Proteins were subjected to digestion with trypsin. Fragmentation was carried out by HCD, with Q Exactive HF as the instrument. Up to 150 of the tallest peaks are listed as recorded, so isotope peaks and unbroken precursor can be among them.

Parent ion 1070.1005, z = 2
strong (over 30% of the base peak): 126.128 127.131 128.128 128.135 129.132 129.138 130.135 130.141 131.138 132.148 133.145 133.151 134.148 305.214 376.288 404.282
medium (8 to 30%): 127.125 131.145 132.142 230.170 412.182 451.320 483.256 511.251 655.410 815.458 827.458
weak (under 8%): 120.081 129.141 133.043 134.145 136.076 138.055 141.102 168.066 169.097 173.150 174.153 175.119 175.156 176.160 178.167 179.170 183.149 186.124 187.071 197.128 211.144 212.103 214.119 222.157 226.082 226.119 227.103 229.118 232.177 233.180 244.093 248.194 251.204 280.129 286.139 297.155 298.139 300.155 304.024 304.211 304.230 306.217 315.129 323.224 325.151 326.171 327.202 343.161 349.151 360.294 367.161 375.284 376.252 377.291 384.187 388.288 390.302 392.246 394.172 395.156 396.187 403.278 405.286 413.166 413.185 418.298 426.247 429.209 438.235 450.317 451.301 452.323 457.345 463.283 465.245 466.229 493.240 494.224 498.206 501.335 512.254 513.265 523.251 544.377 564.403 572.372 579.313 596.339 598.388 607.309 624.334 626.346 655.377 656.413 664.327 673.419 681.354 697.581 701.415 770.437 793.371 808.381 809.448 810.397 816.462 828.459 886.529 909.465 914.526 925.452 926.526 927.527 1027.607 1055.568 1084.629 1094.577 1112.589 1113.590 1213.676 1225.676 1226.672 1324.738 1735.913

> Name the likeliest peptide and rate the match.
[TMTpro]-VPAENVLGEVGDGFK[TMTpro] [99%]

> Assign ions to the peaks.
120.081 (immonium F), 126.128 (tag reporter), 127.125 (tag reporter), 127.131 (tag reporter), 128.128 (tag reporter), 128.135 (tag reporter), 129.132 (tag reporter), 129.138 (tag reporter), 129.141 (tag reporter), 130.135 (tag reporter), 130.141 (tag reporter), 131.138 (tag reporter), 131.145 (tag reporter), 132.142 (tag reporter), 132.148 (tag reporter), 133.145 (tag reporter), 133.151 (tag reporter), 134.145 (tag reporter), 134.148 (tag reporter), 141.102 (int. PA-CO), 169.097 (int. PA), 186.124 (int. NV-CO), 187.071 (int. GE), 214.119 (int. NV), 226.082 (int. EN-H2O), 229.118 (int. EV), 244.093 (int. EN), 280.129 (int. PAE-H2O), 286.139 (int. GEV), 298.139 (int. PAE), 300.155 (int. LGE), 305.214 (cleaved tag), 306.217 (cleaved tag isotope), 315.129 (int. AEN), 325.151 (int. ENV-H2O), 327.202 (int. NVL), 343.161 (int. ENV), 376.288 (a(1)), 377.291 (a(1) isotope), 404.282 (b(1)), 405.286 (b(1) isotope), 412.182 (int. PAEN), 413.185 (int. PAEN isotope), 451.320 (y(1)), 452.323 (y(1) isotope), 501.335 (b(2)), 511.251 (int. PAENV), 512.254 (int. PAENV isotope), 544.377 (a(3)), 572.372 (b(3)), 598.388 (y(2)), 624.334 (int. PAENVL), 655.410 (y(3)), 656.413 (y(3) isotope), 673.419 (a(4)), 701.415 (b(4)), 770.437 (y(4)), 809.448 (y(5)-H2O), 815.458 (b(5)), 816.462 (b(5) isotope), 827.458 (y(5)), 828.459 (y(5) isotope), 886.529 (a(6)), 914.526 (b(6)), 926.526 (y(6)), 927.527 (y(6) isotope), 1027.607 (b(7)), 1055.568 (y(7)), 1084.629 (b(8)), 1094.577 (y(8)-H2O), 1112.589 (y(8)), 1113.590 (y(8) isotope), 1213.676 (b(9)), 1225.676 (y(9)), 1226.672 (y(9) isotope), 1324.738 (y(10)), 1735.913 (y(14))

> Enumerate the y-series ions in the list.
y1, y2, y3, y4, y5, y6, y7, y8, y9, y10 and y14.

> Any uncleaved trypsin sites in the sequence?
Zero.

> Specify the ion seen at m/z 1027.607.
The m/z 1027.607 peak is b(7), meaning the first 7 residues (VPAENVL), charge 1+.

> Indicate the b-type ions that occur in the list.
b1, b2, b3, b4, b5, b6, b7, b8 and b9.